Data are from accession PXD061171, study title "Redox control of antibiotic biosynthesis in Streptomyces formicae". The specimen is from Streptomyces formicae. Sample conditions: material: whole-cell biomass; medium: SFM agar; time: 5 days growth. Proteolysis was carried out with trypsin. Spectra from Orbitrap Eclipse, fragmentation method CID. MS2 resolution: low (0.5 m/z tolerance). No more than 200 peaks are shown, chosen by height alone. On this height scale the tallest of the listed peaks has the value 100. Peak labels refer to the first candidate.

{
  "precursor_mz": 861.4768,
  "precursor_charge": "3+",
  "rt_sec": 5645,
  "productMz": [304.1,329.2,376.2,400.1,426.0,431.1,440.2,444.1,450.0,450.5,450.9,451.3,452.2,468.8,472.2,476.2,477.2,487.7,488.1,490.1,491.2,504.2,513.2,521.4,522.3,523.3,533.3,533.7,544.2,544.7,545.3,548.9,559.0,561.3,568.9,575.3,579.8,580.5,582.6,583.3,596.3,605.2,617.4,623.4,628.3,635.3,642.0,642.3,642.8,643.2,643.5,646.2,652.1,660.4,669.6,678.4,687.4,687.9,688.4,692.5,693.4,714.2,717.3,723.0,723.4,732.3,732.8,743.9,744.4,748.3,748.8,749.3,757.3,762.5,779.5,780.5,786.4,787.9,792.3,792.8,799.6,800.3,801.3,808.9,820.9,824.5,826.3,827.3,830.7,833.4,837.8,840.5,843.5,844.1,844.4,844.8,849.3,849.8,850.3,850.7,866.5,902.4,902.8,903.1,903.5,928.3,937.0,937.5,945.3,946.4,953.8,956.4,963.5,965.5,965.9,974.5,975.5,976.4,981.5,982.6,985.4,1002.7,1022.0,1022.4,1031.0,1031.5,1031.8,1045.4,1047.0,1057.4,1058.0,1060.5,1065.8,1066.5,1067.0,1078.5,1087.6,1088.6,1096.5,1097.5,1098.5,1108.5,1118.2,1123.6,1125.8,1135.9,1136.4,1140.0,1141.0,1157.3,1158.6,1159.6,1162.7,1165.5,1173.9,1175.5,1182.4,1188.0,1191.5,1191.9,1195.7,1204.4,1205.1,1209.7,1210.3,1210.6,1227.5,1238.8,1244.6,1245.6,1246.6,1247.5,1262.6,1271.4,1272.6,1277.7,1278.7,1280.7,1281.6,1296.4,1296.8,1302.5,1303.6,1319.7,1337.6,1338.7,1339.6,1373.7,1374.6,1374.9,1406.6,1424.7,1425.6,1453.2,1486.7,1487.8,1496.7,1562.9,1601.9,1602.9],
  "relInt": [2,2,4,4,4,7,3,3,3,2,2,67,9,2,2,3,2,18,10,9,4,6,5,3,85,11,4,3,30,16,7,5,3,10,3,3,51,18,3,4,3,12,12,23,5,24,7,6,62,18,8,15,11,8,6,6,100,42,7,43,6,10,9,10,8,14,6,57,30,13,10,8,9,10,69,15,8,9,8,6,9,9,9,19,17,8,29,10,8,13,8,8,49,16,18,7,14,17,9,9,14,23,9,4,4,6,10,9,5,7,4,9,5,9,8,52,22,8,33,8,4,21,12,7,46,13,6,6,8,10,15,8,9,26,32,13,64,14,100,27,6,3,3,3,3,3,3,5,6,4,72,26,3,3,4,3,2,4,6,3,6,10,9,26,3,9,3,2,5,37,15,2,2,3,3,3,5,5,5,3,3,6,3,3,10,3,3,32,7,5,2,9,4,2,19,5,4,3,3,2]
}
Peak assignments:
ion	m/z
y1	451.3
y2	522.3
y3	635.3
y4	692.5
y5	779.5
y6	866.5
y7	981.5
y8	1096.5
y9	1209.7
y9++	605.2
y10	1280.7
y11	1337.6
y12	1424.7
y13++	748.3
b1	376.2
b3	504.2
b4	617.4
b5	732.3
b8	1087.6
b9	1158.6
b9++	579.8
b10	1245.6
b10++	623.4
b11++	652.1
b12	1373.7
b12++	687.4
b13	1486.7
b13++	743.9
b14	1601.9
b14++	801.3
b16++	902.4
b19++	1031.0
b20++	1067.0
y7-H2O	963.5
y8-H2O	1078.5
b6-H2O	843.5
b11-H2O++	642.8
b17-H2O++	937.0
b18-H2O++	965.5
b19-H2O++	1022.0
a6	833.4
b7 or b18++	974.5
y1 isotope	452.2
y2 isotope	523.3
y4 isotope	693.4
y5 isotope	780.5
y7 isotope	982.6
b8 isotope	1088.6
y8 isotope	1097.5
b9 isotope	1159.6
b10 isotope	1246.6
y10 isotope	1281.6
y11 isotope	1338.7
b12 isotope	1374.6
y12 isotope	1425.6
b13 isotope	1487.8
b14 isotope	1602.9
Proposed peptide: [TMTpro]-AGAIDELLASGALDDSSGLAK[TMTpro]
Confidence in the match: 0.99
Molecular formula: C99[13C]14H190N24[15N]4O39; Monoisotopic mass: 2581.4096 Da; Precursor mass error: -0.4 ppm; Matched intensity: 58%; Cleavages seen: 17 of 20; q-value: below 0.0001; Residues whose order the peaks leave open: G2-A3, E6-L8